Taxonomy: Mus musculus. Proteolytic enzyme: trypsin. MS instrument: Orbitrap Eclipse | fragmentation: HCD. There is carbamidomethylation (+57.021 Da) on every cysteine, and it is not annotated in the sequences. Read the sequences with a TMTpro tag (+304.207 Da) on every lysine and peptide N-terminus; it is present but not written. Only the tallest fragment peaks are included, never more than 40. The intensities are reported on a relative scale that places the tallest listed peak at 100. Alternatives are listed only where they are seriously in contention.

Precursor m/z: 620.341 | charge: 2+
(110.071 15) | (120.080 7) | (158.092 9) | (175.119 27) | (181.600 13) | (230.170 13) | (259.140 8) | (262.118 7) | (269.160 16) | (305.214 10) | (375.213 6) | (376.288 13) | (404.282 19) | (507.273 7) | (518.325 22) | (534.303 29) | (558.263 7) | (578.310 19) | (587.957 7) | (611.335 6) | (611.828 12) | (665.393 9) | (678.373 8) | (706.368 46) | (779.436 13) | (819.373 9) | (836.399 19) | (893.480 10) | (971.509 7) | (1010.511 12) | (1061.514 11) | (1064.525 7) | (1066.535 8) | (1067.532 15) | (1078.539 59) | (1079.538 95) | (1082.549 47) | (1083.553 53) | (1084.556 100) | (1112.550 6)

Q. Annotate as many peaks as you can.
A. 175.119 -> y1; 518.325 -> b2; 404.282 -> b1; 836.399 -> y7; 376.288 -> a1; 779.436 -> b4; 611.828 -> precursor-NH3²⁺; 305.214 -> intact tag; 893.480 -> b5; 665.393 -> b3; 158.092 -> y1-NH3; 819.373 -> y7-NH3; 259.140 -> y2-NH3; 558.263 -> y5-NH3; 120.080 -> immonium F; 611.335 -> precursor-H2O²⁺

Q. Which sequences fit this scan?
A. VNFNNATR, high